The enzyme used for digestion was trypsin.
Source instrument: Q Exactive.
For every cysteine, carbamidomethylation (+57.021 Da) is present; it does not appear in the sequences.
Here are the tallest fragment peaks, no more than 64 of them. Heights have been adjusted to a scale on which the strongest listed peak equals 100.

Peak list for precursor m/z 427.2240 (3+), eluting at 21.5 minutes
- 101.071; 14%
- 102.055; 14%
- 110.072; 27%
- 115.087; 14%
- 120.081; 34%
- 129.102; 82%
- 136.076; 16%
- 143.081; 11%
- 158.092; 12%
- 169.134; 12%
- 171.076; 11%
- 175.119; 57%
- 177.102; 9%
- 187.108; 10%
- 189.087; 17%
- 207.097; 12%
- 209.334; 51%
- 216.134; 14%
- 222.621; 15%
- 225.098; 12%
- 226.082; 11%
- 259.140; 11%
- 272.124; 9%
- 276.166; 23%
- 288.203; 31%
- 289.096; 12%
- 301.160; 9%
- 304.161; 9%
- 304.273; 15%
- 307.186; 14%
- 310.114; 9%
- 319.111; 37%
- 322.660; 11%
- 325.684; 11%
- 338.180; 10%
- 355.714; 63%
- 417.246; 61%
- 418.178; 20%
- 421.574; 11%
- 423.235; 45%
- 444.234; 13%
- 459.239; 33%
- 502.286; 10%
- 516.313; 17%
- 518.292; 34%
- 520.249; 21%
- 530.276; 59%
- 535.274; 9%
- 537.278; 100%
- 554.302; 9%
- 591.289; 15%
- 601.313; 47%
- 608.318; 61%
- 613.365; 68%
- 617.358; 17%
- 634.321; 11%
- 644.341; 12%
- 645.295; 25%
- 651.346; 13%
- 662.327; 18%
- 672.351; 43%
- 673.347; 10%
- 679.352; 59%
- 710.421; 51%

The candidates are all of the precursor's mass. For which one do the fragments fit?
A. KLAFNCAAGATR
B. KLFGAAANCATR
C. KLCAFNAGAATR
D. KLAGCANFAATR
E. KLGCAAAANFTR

Select E (KLGCAAAANFTR). Match counts for b and y ions: 2 for A, 2 for B, 2 for C, 6 for D and 11 for E.

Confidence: firm, 99%
Identified fragments:
ion	m/z
y1	175.119
y2	276.166
y3	423.235
y4	537.278
y5	608.318
y6	679.352
b4	459.239
b5	530.276
b6	601.313
b6(2+)	301.160
b7	672.351
y1-17	158.092
y2-17	259.140
y4-17	520.249
y5-17	591.289
y6-17	662.327
GCA internal	289.096
Imm-F	120.081
Further peaks fit a co-eluting peptide: QNLSKPPVIER, 3+, precursor 427.58. Ions: y2 304.161, y3 417.246, y4 516.313, y5 613.365, y6 710.421